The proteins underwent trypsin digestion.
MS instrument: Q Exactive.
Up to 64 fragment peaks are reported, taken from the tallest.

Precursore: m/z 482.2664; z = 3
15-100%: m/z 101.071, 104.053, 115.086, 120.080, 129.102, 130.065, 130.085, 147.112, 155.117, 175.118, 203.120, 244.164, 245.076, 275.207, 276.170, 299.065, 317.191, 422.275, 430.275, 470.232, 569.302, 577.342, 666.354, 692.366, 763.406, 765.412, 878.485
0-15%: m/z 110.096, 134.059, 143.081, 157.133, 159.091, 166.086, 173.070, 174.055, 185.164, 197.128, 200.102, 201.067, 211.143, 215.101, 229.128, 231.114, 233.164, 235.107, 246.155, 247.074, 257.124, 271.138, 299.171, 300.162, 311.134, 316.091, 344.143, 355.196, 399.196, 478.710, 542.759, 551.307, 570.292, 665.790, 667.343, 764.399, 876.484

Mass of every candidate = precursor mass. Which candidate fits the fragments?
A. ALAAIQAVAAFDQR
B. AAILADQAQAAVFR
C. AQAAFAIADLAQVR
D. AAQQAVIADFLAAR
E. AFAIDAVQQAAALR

D = AAQQAVIADFLAAR.

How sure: confident, 99%
Explained peaks: imm Q (101.071), a2 (115.086), imm F (120.080), b2 (143.081), y1 (175.118), y2-NH3 (229.128), y2 (246.155), b3 (271.138), internal QAV (299.171), y3-NH3 (300.162), y3 (317.191), b4 (399.196), y4 (430.275), b5 (470.232), b6 (569.302), y5 (577.342), y6 (692.366), y7 (763.406), y8 (876.484)